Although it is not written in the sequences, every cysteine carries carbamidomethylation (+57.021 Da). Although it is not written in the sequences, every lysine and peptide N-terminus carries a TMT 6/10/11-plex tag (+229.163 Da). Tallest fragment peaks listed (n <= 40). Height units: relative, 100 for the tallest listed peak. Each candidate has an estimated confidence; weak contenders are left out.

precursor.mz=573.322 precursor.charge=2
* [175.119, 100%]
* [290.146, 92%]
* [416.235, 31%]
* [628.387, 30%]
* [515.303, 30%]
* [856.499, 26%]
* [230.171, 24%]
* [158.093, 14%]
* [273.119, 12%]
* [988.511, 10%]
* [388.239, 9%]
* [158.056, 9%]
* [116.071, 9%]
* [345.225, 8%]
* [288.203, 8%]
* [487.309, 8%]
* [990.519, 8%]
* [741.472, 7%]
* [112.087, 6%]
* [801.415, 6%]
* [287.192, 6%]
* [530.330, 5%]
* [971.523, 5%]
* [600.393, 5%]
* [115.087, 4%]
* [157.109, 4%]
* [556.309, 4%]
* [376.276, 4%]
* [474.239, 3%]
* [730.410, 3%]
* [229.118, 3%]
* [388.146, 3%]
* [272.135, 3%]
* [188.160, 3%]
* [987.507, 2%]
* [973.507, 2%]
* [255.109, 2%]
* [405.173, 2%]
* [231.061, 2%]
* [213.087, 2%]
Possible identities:
  GEVLLDDR, probability 99%
Calculated mass: 1144.6291 Da; Protein: Probable proline--tRNA ligase, mitochondrial (Pars2, Q8CFI5); Organism: Mus musculus; Neutral mass: 1144.629 Da; Residues whose order the peaks leave open: none
Interpreted peaks: y1 at 175.119, y2 at 290.146, b2 at 416.235, b4 at 628.387, b3 at 515.303, b6 at 856.499, cleaved tag at 230.171, y1-17 at 158.093, y2-17 at 273.119, a2 at 388.239, a3 at 487.309, b5 at 741.472, imm(R-17) at 112.087, b1 at 287.192, b7 at 971.523, a4 at 600.393, y1-18 at 157.109, y6 at 730.410, internal EV at 229.118, y3-17 at 388.146, y2-18 at 272.135, y3 at 405.173, internal DD at 231.061

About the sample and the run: The sample derives from Mus musculus. Experimental condition: strain: C57BL/6 background; material: tibialis anterior muscle; health: mixed: healthy and Duchenne muscular dystrophy models; multiplexed genotypes: wild type, mdx, mdx52 (3 mice each); fraction: IEF fraction 17. The digestion used trypsin. Spectra were recorded on Q Exactive using HCD fragmentation.